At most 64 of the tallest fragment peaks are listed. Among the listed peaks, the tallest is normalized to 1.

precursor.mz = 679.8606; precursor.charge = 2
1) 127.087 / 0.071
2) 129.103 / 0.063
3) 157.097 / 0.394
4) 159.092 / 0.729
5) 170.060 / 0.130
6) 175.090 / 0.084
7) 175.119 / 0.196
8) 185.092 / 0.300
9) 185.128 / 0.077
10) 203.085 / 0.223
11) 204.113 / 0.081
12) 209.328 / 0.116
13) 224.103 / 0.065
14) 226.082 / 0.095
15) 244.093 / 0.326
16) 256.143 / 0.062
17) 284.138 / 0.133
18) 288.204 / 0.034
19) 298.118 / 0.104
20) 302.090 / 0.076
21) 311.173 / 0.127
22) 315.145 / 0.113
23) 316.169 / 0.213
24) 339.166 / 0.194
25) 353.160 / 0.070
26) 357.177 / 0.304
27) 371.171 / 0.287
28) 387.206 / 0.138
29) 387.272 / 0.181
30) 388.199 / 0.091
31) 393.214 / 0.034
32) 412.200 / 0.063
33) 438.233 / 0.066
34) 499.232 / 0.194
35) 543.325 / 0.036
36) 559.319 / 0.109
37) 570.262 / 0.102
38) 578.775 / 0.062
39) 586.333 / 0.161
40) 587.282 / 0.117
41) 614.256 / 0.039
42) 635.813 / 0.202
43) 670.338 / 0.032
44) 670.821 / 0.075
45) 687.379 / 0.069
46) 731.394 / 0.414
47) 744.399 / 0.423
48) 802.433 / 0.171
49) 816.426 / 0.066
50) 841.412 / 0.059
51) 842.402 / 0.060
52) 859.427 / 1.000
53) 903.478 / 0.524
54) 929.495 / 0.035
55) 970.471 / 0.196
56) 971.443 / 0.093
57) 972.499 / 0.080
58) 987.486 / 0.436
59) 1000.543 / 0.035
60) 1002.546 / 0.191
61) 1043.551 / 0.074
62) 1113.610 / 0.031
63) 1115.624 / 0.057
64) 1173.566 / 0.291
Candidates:
1) ENLVTAPEGTSLK, 90%
Modifications: none
Formula: C58H99N15O22
Share of listed intensity explained: 23%
Bond coverage: 5 of 12
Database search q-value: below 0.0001
From protein: Inosine-5'-monophosphate dehydrogenase (guaB, A0A3Q8CZ81)
Order not shown by the fragments: E1-N2, P7-K13
Peak assignments:
731.394,y7
802.433,y8
903.478,y9
1002.546,y10
1115.624,y11
244.093,b2
357.177,b3
129.103,y1-H2O
226.082,b2-H2O
339.166,b3-H2O
438.233,b4-H2O

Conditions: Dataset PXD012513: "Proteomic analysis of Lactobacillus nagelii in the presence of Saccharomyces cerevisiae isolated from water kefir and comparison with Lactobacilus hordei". Sample conditions: organism: Liquorilactobacillus hordei; strain: TMW 1.1822; material: whole culture cells; treatment: none (single culture); time: 10 hour; medium: water kefir medium. Cleaved with trypsin. Mass spectrometer Q Exactive HF, fragmentation HCD.